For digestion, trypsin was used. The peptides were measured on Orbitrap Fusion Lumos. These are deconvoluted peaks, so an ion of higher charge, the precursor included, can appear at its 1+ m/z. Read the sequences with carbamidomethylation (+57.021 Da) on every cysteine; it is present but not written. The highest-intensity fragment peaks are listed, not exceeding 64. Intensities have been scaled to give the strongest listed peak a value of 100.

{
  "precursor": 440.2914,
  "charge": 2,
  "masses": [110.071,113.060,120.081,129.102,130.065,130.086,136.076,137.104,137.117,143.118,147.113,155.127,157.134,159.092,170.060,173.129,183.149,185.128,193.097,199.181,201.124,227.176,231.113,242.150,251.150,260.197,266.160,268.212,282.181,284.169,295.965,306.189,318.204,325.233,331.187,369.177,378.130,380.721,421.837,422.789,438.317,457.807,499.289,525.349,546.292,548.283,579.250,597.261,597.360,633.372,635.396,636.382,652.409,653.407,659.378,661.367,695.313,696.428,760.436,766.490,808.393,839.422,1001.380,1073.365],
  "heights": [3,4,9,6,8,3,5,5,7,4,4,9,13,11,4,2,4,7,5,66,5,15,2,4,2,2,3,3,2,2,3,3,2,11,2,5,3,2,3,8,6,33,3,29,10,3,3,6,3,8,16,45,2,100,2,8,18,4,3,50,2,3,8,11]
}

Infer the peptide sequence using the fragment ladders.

The precursor has m/z 440.2914 and charge 2+, which gives a neutral mass of 878.568 Da.

y series | from C-terminus | start H2O + H+ (19.018):
y1 155.127: +136.109 = K(+8.01)
y2 268.212: +113.085 = L/I
y3 325.233: +57.021 = G
y4 438.317: +113.084 = L/I
y5 525.349: +87.032 = S
y6 653.407: +128.058 = Q
y7 766.490: +113.083 = L/I
Last y ion to whole peptide (MH+): 113.09 = L/I

Peptide: LLQSLGLK[Label:13C(6)15N(2)] | calculated mass: 878.568 Da. The steps do not tell L from I, so the letters chosen there are not shown by the ladders.

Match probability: 99%
Peak identities: 653.407 [y6+], 199.181 [a2+], 766.490 [y7+], 636.382 [y6-NH3+], 525.349 [y5+], 635.396 [y6-H2O+], 227.176 [b2+], 325.233 [y3+], 155.127 [y1+], 137.117 [y1-H2O+], 438.317 [y4+], 201.124 [internal-SL], 242.150 [internal-LQ], 268.212 [y2+], 318.204 [y6-H2O++], 173.129 [internal-SL-CO]